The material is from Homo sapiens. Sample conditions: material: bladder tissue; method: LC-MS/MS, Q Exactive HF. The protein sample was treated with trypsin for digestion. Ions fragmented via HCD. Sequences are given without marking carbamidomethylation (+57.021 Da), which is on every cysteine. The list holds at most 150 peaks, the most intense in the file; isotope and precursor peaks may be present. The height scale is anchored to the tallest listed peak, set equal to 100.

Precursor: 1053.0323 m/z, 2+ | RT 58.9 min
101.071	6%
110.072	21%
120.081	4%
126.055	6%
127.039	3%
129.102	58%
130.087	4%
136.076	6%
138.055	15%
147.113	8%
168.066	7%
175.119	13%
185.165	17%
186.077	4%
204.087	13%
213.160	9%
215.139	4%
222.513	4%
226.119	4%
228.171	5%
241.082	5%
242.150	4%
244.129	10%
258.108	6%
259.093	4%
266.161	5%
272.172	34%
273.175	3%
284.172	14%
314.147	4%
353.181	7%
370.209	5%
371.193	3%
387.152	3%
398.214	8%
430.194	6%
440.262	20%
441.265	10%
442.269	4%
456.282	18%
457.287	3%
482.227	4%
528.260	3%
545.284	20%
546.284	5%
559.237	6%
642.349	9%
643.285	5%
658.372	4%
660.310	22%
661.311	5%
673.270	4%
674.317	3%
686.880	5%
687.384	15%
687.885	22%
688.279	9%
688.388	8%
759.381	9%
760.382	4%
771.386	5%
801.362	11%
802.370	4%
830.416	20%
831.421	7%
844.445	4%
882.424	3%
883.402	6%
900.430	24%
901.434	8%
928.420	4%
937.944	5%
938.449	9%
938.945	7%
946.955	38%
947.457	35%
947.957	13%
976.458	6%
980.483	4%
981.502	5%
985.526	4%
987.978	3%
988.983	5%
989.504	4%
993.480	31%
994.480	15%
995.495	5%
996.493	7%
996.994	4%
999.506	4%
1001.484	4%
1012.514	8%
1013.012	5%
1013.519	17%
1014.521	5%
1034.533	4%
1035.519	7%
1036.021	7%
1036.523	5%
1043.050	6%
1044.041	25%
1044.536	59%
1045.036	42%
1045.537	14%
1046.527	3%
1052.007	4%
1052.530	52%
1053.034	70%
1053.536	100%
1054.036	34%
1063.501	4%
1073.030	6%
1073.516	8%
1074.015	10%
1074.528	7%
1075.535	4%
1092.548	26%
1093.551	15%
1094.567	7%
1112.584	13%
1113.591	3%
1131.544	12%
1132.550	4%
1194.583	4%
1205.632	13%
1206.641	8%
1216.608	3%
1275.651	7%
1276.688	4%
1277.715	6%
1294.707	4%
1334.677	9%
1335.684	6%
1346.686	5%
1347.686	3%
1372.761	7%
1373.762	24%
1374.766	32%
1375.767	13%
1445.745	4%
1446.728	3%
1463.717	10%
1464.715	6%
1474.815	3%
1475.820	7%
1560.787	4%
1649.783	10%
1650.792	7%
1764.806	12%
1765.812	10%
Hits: {"IVKDGEEEIVYAVDFNHK": "secure, 99%"}
Modified residues: none
Elemental formula: C95H145N23O31
Monoisotopic mass: 2104.0477 Da
Error: +1.1 ppm
Matched intensity: 56%
Bonds covered: 16 of 17
From protein: Cleavage and polyadenylation specificity factor subunit 2 (CPSF2, Q9P2I0)
Species: Homo sapiens
Fragment ions:
Imm-H: 110.07
Imm-F: 120.08
y(1)-18: 129.10
y(1)-17: 130.09
Imm-Y: 136.08
y(1): 147.11
a(2): 185.17
b(2): 213.16
int. VK: 228.17
int. EE-18: 241.08
int. KD: 244.13
int. EE: 259.09
y(2)-18: 266.16
y(2): 284.17
y(3): 398.21
int. KDGE: 430.19
b(4): 456.28
b(4) M+1: 457.29
y(4)-17: 528.26
y(4): 545.28
y(4) M+1: 546.28
b(6): 642.35
y(5)-17: 643.29
y(5): 660.31
y(5) M+1: 661.31
y(6): 759.38
y(6) M+1: 760.38
b(7): 771.39
y(7): 830.42
y(7) M+1: 831.42
b(8)-18: 882.42
b(8)-17: 883.40
b(8): 900.43
b(8) M+1: 901.43
y(16)-18^2: 937.94
y(16)-17^2: 938.45
y(16)-17^2 M+1: 938.95
y(16)^2: 946.96
y(16)^2 M+1: 947.46
y(16)^2 M+2: 947.96
y(8)-17: 976.46
a(9): 985.53
y(8): 993.48
y(8) M+1: 994.48
y(17)^2: 996.49
y(17)^2 M+1: 996.99
b(9): 1013.52
b(9) M+1: 1014.52
precursor^2: 1053.03
precursor^2 M+1: 1053.54
precursor^2 M+2: 1054.04
y(9): 1092.55
y(9) M+1: 1093.55
b(10): 1112.58
b(10) M+1: 1113.59
y(10): 1205.63
y(10) M+1: 1206.64
b(11): 1275.65
y(11): 1334.68
y(11) M+1: 1335.68
b(12): 1346.69
b(12) M+1: 1347.69
b(13): 1445.75
y(12): 1463.72
y(12) M+1: 1464.72
b(14): 1560.79
y(14): 1649.78
y(14) M+1: 1650.79
y(15): 1764.81
y(15) M+1: 1765.81